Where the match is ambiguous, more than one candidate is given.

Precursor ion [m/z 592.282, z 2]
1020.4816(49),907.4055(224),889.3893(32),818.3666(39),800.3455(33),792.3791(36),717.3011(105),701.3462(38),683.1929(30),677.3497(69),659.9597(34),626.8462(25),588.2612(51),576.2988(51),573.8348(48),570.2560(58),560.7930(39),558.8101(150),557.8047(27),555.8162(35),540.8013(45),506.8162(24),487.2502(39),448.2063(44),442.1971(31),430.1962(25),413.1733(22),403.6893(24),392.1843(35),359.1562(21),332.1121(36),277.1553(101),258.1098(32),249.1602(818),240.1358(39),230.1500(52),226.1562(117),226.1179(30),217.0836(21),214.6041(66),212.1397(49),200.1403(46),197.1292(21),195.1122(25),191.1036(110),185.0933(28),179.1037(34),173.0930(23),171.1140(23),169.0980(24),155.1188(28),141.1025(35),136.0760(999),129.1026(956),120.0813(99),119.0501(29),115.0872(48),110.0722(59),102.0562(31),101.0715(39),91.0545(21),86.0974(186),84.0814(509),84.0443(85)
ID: YLDDTKQETA, probability 99%
Molecular formula: C50H78N12O21
Cleavages seen: 7 of 9
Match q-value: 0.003
Source protein: TRAF-type zinc finger domain-containing protein 1 (TRAFD1, O14545)
Order taken from the database: Q7-E8, T9-A10
What each peak is: imm E-H2O at 84.0443 | imm K-NH3 at 84.0814 | imm L/I at 86.0974 | imm Q at 101.0715 | imm E at 102.0562 | imm Y at 136.0760 | y2-H2O at 173.0930 | y2 at 191.1036 | int. TK-H2O at 212.1397 | int. DT at 217.0836 | int. TK at 230.1500 | a2 at 249.1602 | int. QE at 258.1098 | b2 at 277.1553 | int. DDT at 332.1121 | int. QET at 359.1562 | b3 at 392.1843 | y4-H2O at 430.1962 | y4 at 448.2063 | int. TKQE at 487.2502 | y5 at 576.2988 | y6 at 677.3497 | y7 at 792.3791 | y8-H2O at 889.3893 | y8 at 907.4055 | y9 at 1020.4816

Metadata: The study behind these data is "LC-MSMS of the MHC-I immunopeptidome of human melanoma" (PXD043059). Derived from Homo sapiens. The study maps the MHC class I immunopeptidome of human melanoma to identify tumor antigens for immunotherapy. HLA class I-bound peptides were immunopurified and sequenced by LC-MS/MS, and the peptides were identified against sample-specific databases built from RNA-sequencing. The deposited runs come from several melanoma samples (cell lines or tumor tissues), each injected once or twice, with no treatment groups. The sample: extract: MHC class I immunoprecipitated peptides. No digest: the peptides were measured without adding a protease. Instrument | orbitrap.